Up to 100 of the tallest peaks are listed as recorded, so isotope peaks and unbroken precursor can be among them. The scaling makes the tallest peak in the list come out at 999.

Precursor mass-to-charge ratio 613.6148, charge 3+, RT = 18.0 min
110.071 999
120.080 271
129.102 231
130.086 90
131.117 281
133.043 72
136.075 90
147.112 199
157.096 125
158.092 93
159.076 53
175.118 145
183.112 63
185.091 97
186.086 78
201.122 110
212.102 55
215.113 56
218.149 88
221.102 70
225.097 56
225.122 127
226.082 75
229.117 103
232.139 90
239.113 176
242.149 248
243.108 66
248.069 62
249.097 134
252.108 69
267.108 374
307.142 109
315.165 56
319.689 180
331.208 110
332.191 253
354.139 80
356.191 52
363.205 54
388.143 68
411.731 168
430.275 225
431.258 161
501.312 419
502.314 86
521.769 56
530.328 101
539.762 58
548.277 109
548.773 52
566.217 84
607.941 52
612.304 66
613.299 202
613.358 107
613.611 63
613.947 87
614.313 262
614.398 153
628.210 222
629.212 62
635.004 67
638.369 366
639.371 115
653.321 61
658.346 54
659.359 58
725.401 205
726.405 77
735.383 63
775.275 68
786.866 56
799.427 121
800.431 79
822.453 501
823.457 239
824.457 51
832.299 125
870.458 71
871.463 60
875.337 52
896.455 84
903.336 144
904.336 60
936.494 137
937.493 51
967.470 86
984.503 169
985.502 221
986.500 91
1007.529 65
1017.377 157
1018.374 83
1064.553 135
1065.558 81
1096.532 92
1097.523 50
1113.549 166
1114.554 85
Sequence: HESC(cam)NFGANPSHAVVGR
How sure: 99%
Not ruled out: nothing close
Mods: carbamidomethylation on C4
Theoretical neutral mass: 1837.8278 Da
Mass error: -2.8 ppm
Explained intensity: 60%
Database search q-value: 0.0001
Source protein: Melanotransferrin-like (LOC116294813, A0A6P8HPN3)
Location: 50-66
Termini: one end was not made by the enzyme
Order taken from the database: H1-E2, C4-N5
Fragment assignments: 110.07: immonium H; 120.08: immonium F; 129.10: internal-VG-CO; 133.04: immonium C(cam); 157.10: internal-VG; 158.09: y1-NH3; 175.12: y1; 185.09: internal-PS; 186.09: internal-AN; 212.10: internal-NP; 215.11: y2-NH3; 225.10: internal-SH; 232.14: y2; 239.11: a2; 243.11: internal-GAN; 248.07: internal-SC(cam); 249.10: b2-H2O; 267.11: b2; 319.69: y6^2+; 331.21: y3; 354.14: b3; 363.21: y7^2+; 388.14: b6^2+; 411.73: y8^2+; 430.28: y4; 501.31: y5; 502.31: y5 isotope; 607.94: parent-NH3^3+; 613.61: parent^3+; 613.95: parent^3+ isotope; 628.21: b5; 629.21: b5 isotope; 638.37: y6; 639.37: y6 isotope; 725.40: y7; 726.41: y7 isotope; 775.28: b6; 786.87: y15^2+; 822.45: y8; 823.46: y8 isotope; 824.46: y8 2nd isotope; 832.30: b7; 875.34: a8; 903.34: b8; 904.34: b8 isotope; 936.49: y9; 937.49: y9 isotope; 1007.53: y10; 1017.38: b9; 1018.37: b9 isotope; 1064.55: y11; 1065.56: y11 isotope

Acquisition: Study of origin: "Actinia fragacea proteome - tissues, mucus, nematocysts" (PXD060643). The sample analysed here came from Actinia fragacea. The sample: extract: SDT buffer protein extract, trypsin digest. Protease: trypsin. Run on Q Exactive HF, fragmented with HCD.